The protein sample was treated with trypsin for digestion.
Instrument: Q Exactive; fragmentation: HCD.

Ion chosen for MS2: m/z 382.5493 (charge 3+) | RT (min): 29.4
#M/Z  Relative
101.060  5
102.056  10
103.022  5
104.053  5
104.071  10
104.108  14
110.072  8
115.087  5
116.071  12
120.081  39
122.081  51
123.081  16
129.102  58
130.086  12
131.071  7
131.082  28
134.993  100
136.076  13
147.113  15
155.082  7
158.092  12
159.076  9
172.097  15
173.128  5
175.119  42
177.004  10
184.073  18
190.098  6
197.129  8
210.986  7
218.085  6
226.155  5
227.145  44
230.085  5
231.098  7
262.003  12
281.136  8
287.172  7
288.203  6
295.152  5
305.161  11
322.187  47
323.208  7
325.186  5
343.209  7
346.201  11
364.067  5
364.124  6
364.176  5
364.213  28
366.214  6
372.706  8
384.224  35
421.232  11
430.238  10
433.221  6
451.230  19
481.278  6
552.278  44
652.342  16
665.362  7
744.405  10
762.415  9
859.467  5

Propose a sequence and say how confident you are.
SAKPPLTEFR
How sure: confident, 99%

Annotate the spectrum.
102.056 is E immonium, 120.081 is F immonium, 131.082 is a2, 158.092 is y1-NH3, 159.076 is b2, 175.119 is y1, 287.172 is b3, 305.161 is y2-NH3, 322.187 is y2, 323.208 is int KPP, 366.214 is b4-H2O, 372.706 is y6-H2O++, 384.224 is b4, 421.232 is y7-H2O++, 430.238 is y7++, 433.221 is y3-H2O, 451.230 is y3, 481.278 is b5, 552.278 is y4, 665.362 is y5, 744.405 is y6-H2O, 762.415 is y6, 859.467 is y7